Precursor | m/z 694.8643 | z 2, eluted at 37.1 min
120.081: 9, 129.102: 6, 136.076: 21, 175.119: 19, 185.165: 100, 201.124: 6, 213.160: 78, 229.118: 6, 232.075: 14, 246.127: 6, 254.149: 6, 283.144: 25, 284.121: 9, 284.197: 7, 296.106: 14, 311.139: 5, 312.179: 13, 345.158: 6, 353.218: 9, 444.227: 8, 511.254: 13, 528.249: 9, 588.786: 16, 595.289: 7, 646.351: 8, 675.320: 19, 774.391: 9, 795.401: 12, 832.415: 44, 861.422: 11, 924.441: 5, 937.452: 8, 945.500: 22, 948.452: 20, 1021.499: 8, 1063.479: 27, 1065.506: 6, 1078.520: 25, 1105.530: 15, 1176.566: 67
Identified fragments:
  185.165 a2
  213.160 b2
  1176.566 y10
  1063.479 y9
  948.452 y8
  675.320 y5
  175.119 y1
  588.786 y10^2
  312.179 y2
  861.422 y7
  774.391 y6
  528.249 y4
  120.081 imm. F
  229.118 internal LD
  201.124 internal LD-28
Likeliest peptide: IVLDSSVFSEHR
Chance of being right: 0.99
Formula: C61H97N17O20
Intensity explained: 57%
Bonds covered: 9 of 11
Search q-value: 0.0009
Protein match: Clathrin heavy chain (PSYICH_LOCUS11920, A0A9P0GDL2)
Species: Psylliodes chrysocephalus
Measured neutral mass: 1387.714 Da

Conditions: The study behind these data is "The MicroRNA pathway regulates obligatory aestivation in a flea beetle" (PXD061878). Sample source (organism): Psylliodes chrysocephalus. Conditions of this sample: material: whole body, adult females (pool of 4). Digested with trypsin. Instrument: Q Exactive, HCD.